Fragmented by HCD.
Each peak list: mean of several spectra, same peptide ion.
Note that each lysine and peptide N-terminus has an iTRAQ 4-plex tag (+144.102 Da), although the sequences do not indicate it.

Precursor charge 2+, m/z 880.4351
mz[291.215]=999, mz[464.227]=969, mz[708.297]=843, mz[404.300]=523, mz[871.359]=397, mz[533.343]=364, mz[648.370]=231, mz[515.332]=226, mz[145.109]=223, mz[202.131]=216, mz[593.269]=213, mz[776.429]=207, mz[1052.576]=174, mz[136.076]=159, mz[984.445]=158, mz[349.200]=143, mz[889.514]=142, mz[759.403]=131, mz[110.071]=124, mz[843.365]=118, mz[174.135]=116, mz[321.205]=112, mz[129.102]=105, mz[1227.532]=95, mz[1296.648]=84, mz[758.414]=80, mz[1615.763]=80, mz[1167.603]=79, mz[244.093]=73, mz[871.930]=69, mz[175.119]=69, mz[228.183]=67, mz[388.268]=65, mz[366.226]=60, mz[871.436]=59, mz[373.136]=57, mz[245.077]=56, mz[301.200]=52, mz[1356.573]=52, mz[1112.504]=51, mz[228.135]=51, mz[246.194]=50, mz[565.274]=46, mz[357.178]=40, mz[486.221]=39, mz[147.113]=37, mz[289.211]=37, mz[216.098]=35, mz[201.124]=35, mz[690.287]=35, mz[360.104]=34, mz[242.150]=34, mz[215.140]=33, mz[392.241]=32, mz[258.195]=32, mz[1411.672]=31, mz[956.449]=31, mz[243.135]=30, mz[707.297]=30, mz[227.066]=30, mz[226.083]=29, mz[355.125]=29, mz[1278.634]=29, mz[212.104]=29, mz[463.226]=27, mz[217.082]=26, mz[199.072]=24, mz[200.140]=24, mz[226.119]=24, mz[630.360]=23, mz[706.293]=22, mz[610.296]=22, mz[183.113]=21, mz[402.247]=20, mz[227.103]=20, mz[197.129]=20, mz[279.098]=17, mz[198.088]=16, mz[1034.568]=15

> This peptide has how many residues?
Number of residues: 12.

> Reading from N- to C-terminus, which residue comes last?
The residue is lysine (K).

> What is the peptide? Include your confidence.
GFDEDYIQDEIK
Assignment confidence: very strong

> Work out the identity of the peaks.
291.215 is y1+; 464.227 is b3+; 708.297 is b5+; 404.300 is y2+; 871.359 is b6+; 533.343 is y3+; 648.370 is y4+; 515.332 is y3-H2O+; 145.109 is whole tag; 202.131 is b1+; 593.269 is b4+; 776.429 is y5+; 1052.576 is y7+; 136.076 is Y immonium; 984.445 is b7+; 349.200 is b2+; 889.514 is y6+; 759.403 is y5-NH3+; 843.365 is a6+; 174.135 is a1+; 321.205 is a2+; 1227.532 is b9+; 1296.648 is y9+; 758.414 is y5-H2O+; 1167.603 is y8+; 244.093 is internal QD; 871.930 is precursor-NH3++; 871.436 is precursor-H2O++; 373.136 is internal QDE; 245.077 is internal DE; 1356.573 is b10+; 1112.504 is b8+; 565.274 is a4+; 357.178 is internal IQD; 486.221 is internal IQDE; 216.098 is internal QD-CO; 690.287 is b5-H2O+; 360.104 is internal DED; 242.150 is internal IQ; 215.140 is internal EI-CO; 1411.672 is y10+; 956.449 is a7+; 243.135 is internal EI; 227.066 is internal DE-H2O; 355.125 is internal QDE-H2O; 1278.634 is y9-H2O+; 217.082 is internal DE-CO; 630.360 is y4-H2O+; 279.098 is internal DY; 1034.568 is y7-H2O+

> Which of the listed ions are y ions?
y1, y2, y3, y4, y5, y6, y7, y8, y9 and y10.